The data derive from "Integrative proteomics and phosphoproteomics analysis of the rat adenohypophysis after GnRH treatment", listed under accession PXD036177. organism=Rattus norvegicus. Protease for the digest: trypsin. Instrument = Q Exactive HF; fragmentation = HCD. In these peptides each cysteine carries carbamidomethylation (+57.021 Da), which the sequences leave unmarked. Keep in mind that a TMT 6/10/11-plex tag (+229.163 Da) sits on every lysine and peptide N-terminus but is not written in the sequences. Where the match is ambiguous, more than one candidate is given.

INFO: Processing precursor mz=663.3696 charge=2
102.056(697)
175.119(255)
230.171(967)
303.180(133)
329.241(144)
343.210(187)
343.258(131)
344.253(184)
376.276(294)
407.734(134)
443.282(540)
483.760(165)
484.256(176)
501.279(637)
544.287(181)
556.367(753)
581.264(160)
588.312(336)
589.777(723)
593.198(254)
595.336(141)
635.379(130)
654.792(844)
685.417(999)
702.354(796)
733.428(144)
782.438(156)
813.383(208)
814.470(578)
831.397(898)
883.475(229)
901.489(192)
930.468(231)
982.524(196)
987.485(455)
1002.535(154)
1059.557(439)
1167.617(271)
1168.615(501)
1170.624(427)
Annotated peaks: 376.28 y1, 635.38 y3, 782.44 y4, 982.52 y6, 544.29 b3, 102.06 immonium E, 230.17 intact tag
Top hit: NEAFVCK
Estimated probability: 0.45
Other candidates: NAEFMQK (0.15)
Different peptides fit this precursor.